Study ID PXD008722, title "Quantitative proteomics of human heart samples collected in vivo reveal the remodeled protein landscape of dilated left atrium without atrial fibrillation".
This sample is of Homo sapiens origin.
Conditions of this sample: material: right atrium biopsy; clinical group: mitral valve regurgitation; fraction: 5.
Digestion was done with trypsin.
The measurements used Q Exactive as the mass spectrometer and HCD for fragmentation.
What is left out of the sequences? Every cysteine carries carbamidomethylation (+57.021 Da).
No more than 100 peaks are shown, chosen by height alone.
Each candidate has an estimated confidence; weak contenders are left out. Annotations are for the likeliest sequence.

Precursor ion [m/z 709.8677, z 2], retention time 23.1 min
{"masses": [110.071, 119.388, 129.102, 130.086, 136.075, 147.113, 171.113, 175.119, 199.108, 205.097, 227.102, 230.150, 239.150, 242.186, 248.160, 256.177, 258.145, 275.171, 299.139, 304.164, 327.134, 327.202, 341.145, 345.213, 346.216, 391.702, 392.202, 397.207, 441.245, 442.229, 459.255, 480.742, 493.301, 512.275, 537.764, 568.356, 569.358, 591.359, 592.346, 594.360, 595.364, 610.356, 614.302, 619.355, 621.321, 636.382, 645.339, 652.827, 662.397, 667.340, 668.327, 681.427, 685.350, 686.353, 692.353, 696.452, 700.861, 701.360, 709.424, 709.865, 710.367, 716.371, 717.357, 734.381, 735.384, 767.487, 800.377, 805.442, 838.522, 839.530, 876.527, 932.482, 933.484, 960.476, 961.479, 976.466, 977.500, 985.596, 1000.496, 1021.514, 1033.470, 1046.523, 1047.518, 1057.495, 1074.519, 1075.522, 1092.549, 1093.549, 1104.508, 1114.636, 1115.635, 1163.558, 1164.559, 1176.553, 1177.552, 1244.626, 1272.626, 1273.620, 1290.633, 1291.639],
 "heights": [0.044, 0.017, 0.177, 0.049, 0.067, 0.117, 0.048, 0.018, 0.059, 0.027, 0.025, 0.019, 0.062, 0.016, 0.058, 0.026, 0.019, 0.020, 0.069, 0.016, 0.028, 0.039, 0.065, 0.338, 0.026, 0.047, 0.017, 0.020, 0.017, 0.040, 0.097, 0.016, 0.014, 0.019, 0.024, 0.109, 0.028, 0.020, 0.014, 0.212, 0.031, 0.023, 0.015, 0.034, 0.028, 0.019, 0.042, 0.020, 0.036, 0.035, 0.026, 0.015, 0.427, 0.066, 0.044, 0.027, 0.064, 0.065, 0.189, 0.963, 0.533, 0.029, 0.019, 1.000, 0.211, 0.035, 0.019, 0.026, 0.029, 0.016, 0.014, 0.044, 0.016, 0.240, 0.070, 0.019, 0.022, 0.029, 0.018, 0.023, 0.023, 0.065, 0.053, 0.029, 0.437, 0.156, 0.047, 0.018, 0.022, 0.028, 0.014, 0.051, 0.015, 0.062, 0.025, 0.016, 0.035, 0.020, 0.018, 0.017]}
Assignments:
m/z 147.113: y1
m/z 248.160: y2
m/z 345.213: y3
m/z 459.255: y4
m/z 685.350: y6
m/z 800.377: y7
m/z 1000.496: y9
m/z 1163.558: y10
m/z 256.177: b2
m/z 619.355: b5
m/z 734.381: b6
m/z 960.476: b8
m/z 480.742: b8++
m/z 1074.519: b9
m/z 537.764: b9++
m/z 1272.626: b11
m/z 129.102: y1-H2O
m/z 130.086: y1-NH3
m/z 230.150: y2-H2O
m/z 327.202: y3-H2O
m/z 441.245: y4-H2O
m/z 442.229: y4-NH3
m/z 667.340: y6-H2O
m/z 668.327: y6-NH3
m/z 239.150: b2-NH3
m/z 716.371: b6-H2O
m/z 717.357: b6-NH3
m/z 1057.495: b9-NH3
m/z 591.359: a5
m/z 932.482: a8
m/z 1046.523: a9
m/z 1244.626: a11
m/z 700.861: prec-H2O++
m/z 701.360: prec-NH3++
m/z 709.865: prec++
m/z 171.113: internal PT-CO
m/z 199.108: internal PT
m/z 227.102: internal PE
m/z 341.145: internal PEN
m/z 136.075: imm(Y)
m/z 346.216: y3 M+1
m/z 686.353: y6 M+1
m/z 710.367: prec++ M+1
m/z 735.384: b6 M+1
m/z 933.484: a8 M+1
m/z 961.479: b8 M+1
m/z 1047.518: a9 M+1
m/z 1075.522: b9 M+1
m/z 1164.559: y10 M+1
m/z 1273.620: b11 M+1
Best candidate: VRYSLDPENPTK, probability 99%
Modified residues: none; Monoisotopic mass: 1417.7201 Da; Matched intensity: 78%; Cleavages seen: 8 of 11; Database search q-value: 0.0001; Protein match: Large ribosomal subunit protein uL22 (RPL17, P18621); Order not fixed by the main ion series: V1-R2, S4-L5, P7-E8
Likely co-fragmented peptide: YYASEIAGQTTSK/2 at m/z 709.84, with b2 327.134, y6 621.321, y7 692.353, y8 805.442, y10 1021.514, y11 1092.549